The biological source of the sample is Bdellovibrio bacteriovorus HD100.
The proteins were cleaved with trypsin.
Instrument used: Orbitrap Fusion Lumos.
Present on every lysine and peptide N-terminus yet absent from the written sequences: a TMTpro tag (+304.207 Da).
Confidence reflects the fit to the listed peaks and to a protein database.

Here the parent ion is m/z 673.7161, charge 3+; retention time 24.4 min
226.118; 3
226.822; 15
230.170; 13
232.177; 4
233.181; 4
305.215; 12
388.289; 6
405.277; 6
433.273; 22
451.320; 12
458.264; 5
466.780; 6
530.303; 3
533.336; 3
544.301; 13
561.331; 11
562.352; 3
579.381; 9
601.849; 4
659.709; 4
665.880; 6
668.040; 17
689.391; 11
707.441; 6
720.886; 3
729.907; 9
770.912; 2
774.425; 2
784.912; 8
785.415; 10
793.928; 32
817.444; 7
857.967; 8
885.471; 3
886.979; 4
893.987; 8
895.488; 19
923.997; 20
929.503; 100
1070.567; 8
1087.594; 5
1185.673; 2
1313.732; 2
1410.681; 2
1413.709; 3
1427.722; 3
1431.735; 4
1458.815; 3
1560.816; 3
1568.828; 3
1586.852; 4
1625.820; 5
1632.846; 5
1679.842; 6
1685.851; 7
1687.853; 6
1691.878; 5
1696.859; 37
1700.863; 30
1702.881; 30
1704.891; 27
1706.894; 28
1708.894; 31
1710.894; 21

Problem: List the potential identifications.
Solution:
1) QQQQNRPQQQK: near certain, 99%

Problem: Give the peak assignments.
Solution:
793.928,y10 2+
433.273,b1
668.040,precursor-NH3 3+
544.301,b6 2+
305.215,cleaved tag
451.320,y1
561.331,b2
689.391,b3
785.415,y10-NH3 2+
729.907,y9 2+
579.381,y2
784.912,b10 2+
1070.567,b6-NH3
817.444,b4
405.277,a1
466.780,y5 2+
707.441,y3
665.880,y8 2+
1087.594,b6
458.264,y5-NH3 2+
1586.852,y10
601.849,y7 2+
533.336,a2
720.886,b9 2+
562.352,y2-NH3
1568.828,b10
1458.815,y9
1313.732,y8-NH3
1185.673,y7-NH3